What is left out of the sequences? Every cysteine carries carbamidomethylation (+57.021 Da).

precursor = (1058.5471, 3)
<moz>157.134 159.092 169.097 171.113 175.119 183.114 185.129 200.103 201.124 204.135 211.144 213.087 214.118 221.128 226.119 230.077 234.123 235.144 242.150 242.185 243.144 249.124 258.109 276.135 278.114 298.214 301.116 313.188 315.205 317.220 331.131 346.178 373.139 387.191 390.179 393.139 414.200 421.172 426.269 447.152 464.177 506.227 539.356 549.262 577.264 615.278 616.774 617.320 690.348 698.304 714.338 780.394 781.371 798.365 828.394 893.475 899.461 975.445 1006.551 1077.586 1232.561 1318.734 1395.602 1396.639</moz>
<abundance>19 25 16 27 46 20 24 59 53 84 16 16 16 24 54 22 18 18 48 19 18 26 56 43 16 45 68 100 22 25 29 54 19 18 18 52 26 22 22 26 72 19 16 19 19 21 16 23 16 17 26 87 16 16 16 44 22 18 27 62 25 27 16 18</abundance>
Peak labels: 204.135 is y(2) +KG; 317.220 is y(3) +L; 617.320 is y(6) +NDA; 780.394 is y(7) +Y; 893.475 is y(8) +I; 1006.551 is y(9) +L; 1077.586 is y(10) +A; 1318.734 is y(13) +GAL; 243.144 is b(2) +NK; 615.278 is b(5) +DQE; 714.338 is b(6) +V; 828.394 is b(7) +N; 975.445 is b(8) +F; 1232.561 is b(10) +QE; 616.774 is b(10)++; 1395.602 is b(11) +Y; 698.304 is b(11)++; 798.365 is b(13)++ +VT; 226.119 is b(2)-NH3; 242.150 is internal-LGA; 298.214 is internal-LAL; 301.116 is internal-NDA; 313.188 is internal-GALA; 390.179 is internal-NFQ; 393.139 is internal-YND; 414.200 is internal-NDAL; 421.172 is internal-QEY; 464.177 is internal-YNDA; 506.227 is internal-IYND
Peptide call: NKDQEVNFQEYVTFLGALALIYNDALKG
Probability correct: 99%
PTMs: none | Theoretical neutral mass: 3172.6081 Da | Backbone bonds with an ion: 16 of 27 | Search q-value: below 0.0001 | From protein: Protein S100 (S100A6, A0ABI7WQN5) | Position in protein: 63-90 | Taxon: Felis catus | Observed mass: 3172.619 Da | Order not shown by the fragments: N1-K2, D3-E5, Q9-E10, V12-T13, F14-L15, G16-L18, N23-A25, K27-G28

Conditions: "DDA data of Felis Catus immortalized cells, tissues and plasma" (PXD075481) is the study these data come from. Sample species: Felis catus. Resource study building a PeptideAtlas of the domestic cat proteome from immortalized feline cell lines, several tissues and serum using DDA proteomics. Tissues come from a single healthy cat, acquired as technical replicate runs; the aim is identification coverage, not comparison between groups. The sample: material: brain tissue; health: healthy. Proteolysis was carried out with trypsin. Instrument: Q Exactive HF (fragmentation by HCD).